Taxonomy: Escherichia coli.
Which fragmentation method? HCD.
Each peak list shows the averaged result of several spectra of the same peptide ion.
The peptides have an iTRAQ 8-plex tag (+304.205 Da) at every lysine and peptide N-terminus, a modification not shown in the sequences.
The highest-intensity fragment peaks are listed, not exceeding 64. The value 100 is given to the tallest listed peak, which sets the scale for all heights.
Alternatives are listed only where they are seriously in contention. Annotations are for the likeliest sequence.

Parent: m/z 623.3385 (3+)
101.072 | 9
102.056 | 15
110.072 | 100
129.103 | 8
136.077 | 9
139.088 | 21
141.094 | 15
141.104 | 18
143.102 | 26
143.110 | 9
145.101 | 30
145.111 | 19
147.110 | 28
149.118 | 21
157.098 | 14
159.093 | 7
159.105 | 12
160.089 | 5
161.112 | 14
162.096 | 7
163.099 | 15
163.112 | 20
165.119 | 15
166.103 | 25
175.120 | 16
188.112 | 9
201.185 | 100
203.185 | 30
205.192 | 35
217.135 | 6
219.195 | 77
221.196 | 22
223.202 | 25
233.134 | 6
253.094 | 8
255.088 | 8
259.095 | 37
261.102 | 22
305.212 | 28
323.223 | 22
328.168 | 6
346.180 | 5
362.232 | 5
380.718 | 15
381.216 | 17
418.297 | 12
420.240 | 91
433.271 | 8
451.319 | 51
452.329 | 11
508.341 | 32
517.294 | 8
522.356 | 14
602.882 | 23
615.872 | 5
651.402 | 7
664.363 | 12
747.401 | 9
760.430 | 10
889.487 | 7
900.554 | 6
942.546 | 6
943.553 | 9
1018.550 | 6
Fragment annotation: 110.072 imm H, 420.240 b1, 451.319 y1, 508.341 y2, 305.212 whole tag, 102.056 imm E, 380.718 y4++, 664.363 b3, 452.329 y1 iso1, 760.430 y4, 747.401 b4-H2O, 517.294 b2, 328.168 internal-PFT-H2O, 346.180 internal-PFT
Candidate: DPFTLTEHDGK
Posterior probability: 0.99
Not ruled out: none close
Molecular formula: C69[13C]14H130N20[15N]2O26; Monoisotopic mass: 1866.9937 Da; Matched intensity: 30%; Protein match: Acetylornithine deacetylase (argE, P23908); Position in protein: 94-104; Organism: Escherichia coli